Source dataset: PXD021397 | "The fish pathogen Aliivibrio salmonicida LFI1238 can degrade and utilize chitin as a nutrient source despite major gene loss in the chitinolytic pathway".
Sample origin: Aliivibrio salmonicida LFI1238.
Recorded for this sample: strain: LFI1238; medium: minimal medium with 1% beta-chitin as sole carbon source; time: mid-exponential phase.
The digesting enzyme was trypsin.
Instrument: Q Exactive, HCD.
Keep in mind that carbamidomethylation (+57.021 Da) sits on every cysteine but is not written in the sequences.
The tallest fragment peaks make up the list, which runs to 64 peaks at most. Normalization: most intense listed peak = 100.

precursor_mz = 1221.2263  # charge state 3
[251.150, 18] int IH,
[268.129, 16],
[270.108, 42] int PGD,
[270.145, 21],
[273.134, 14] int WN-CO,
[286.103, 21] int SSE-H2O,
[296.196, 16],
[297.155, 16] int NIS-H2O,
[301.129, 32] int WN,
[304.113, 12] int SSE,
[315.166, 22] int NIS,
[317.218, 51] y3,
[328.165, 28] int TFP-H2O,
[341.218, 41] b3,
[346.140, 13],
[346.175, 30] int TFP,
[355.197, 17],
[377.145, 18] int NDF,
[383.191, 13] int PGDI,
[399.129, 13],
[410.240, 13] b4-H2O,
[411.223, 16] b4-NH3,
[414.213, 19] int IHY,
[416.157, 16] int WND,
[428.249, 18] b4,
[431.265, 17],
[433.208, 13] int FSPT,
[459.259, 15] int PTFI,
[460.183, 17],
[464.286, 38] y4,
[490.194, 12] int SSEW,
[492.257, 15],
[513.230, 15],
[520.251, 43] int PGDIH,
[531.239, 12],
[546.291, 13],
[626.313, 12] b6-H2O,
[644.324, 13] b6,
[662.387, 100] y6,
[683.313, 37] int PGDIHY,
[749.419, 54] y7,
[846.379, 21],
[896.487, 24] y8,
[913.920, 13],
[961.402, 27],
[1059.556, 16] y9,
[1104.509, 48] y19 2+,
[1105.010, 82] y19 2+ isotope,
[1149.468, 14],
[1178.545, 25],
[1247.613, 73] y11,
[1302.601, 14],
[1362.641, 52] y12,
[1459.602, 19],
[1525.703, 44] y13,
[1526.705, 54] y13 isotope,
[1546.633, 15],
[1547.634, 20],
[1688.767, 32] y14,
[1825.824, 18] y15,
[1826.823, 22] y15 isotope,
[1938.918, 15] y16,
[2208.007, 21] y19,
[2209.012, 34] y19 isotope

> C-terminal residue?
The residue is lysine (K).

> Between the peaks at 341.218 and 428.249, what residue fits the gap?
Between the peaks lies a gap of 87.031, matching serine (S), for which the residue mass is 87.032.

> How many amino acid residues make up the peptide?
Peptide length = 31 residues.

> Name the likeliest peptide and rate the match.
LNISSEWNDFTFPGDIHYYN[+0.9840]GMYFSPTFIGK [very strong, 99%]